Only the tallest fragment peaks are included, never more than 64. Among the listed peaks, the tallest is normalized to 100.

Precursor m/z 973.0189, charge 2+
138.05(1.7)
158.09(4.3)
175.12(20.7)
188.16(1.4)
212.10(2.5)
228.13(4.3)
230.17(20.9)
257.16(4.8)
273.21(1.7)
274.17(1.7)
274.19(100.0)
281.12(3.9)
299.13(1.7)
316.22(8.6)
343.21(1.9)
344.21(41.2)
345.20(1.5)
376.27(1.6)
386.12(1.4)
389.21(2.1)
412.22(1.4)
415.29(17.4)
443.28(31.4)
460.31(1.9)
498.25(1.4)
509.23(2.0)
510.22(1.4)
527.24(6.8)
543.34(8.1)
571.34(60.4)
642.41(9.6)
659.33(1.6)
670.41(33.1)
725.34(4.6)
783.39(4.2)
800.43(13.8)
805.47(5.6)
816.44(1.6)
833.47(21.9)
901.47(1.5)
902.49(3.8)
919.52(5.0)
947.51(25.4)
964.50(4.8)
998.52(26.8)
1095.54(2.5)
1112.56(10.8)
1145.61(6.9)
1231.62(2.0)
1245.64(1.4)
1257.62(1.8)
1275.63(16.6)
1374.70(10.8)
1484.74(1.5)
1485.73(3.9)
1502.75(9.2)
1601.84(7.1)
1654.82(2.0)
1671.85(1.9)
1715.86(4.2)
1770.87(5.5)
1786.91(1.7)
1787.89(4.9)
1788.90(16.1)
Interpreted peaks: y(1) +R 175.12; y(2) +V 274.19; y(3) +D 389.21; y(7) 800.43; y(8) +T 901.47; y(9) +P 998.52; y(10) +N 1112.56; y(11) +Y 1275.63; y(12) +V 1374.70; y(13) +Q 1502.75; y(14) +V 1601.84; b(1) +(+229.16)-N 344.21; b(2) +V 443.28; b(3) +Q 571.34; b(4) +V 670.41; b(5) +Y 833.47; b(6) +N 947.51; b(8) +PT 1145.61; b(13) 1671.85; y(1)-NH3 158.09; y(2)-NH3 257.16; y(7)-NH3 783.39; y(10)-NH3 1095.54; y(11)-H2O 1257.62; y(13)-H2O 1484.74; y(13)-NH3 1485.73; b(5)-NH3 816.44; b(13)-NH3 1654.82; a(1) 316.22; a(2) 415.29; a(3) 543.34; a(4) 642.41; a(5) 805.47; a(6) 919.52; prec-NH3^2+ 964.50; int. NP 212.10; int. VQ 228.13; int. PNS-H2O 281.12; int. PNS 299.13; int. PNSL 412.22; int. PNSLD 527.24; cleaved tag 230.17
Proposed sequence: (+229.16)-NVQVYNPTPNSLDVR [0.99]
Share of listed intensity explained: 90% | Bond coverage: 11 of 14 | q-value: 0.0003 | Taxon: Homo sapiens | Precursor neutral mass: 1944.023 Da

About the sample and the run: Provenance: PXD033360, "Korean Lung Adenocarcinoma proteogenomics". The sample is from Homo sapiens. The sample: material: lung tissue; clinical group: never-smoker lung adenocarcinoma without EGFR or ALK alteration; extract: tryptic peptides, high-pH reversed-phase fraction, global proteome; fraction: 12. Protein cleavage by trypsin. Instrument used: Q Exactive. Fragmentation used: HCD.